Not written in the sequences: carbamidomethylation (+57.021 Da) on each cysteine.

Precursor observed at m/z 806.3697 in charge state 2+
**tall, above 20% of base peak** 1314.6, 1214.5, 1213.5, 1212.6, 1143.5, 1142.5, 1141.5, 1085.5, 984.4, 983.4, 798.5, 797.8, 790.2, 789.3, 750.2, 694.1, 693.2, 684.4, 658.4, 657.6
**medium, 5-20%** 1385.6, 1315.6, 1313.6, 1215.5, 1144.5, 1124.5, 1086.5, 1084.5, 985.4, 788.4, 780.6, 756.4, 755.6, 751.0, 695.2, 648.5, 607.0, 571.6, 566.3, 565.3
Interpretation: LNATAGTCEEMMKR
Confidence: almost certain, 99%
Precursor error: +2.1 ppm; Cleavages seen: 9 of 13; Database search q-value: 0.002; Protein match: Ribulose bisphosphate carboxylase large chain (rbcL, P00877); Residues: 240-253; Species: Chlamydomonas reinhardtii; Precursor neutral mass: 1610.725 Da; Specificity: one end was not made by the enzyme
Annotated peaks:
797.8 → precursor-H2O^2
789.3 → b8
1141.5 → y9
693.2 → y12^2
657.6 → y11^2
1212.6 → y10
750.2 → y13^2
983.4 → y7
790.2 → b8 M+1
607.0 → y10^2
565.3 → y4
1084.5 → y8
1124.5 → y9-NH3
1313.6 → y11

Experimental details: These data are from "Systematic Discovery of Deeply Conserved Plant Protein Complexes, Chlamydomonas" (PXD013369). organism=Chlamydomonas reinhardtii. Recorded for this sample: run type: fraction series; material: whole cells; fraction: 50. The digestion used trypsin. Fragmentation method: CID. Fragments were measured at unit resolution, so match them within 0.5 m/z.